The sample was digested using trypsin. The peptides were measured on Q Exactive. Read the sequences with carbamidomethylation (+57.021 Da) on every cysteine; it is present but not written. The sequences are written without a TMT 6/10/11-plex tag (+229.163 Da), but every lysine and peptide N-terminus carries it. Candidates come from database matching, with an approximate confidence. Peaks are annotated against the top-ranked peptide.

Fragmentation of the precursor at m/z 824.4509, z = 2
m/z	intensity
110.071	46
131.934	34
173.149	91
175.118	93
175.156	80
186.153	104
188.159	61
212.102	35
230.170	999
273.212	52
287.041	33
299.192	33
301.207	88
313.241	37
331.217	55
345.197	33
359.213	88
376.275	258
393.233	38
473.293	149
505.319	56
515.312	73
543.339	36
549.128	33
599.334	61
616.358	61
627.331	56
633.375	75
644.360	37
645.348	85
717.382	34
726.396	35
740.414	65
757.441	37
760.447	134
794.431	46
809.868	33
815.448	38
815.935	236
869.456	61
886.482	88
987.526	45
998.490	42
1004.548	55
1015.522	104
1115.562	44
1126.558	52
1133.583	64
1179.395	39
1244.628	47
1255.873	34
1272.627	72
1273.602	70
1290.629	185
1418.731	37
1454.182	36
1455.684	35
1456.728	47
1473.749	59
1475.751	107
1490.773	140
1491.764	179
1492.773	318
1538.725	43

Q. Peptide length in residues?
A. 9 residues.

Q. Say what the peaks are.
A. y1 +K 376.275, y2 +E 505.319, y3 +Q 633.375, y6 +LEE 1004.548, y7 +E 1133.583, y8^2 +R 645.348, b1 +E 359.213, b2 +R 515.312, b3 +E 644.360, b4 +L 757.441, b5 +E 886.482, b6 +E 1015.522, b8 +QE 1272.627, y6-NH3 987.526, y7-H2O 1115.562, b3-NH3 627.331, b4-NH3 740.414, b5-NH3 869.456, b6-NH3 998.490, b7-NH3 1126.558, a1 331.217, a3 616.358, a8 1244.628, parent-H2O^2 815.448, parent-NH3^2 815.935, whole tag 230.170

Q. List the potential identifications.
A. {"ERELEEQEK": "99%"}

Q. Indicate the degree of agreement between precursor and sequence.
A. Calculated m/z 824.4513 implies an error of -0.5 ppm.

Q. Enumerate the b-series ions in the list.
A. b1, b2, b3, b4, b5, b6 and b8.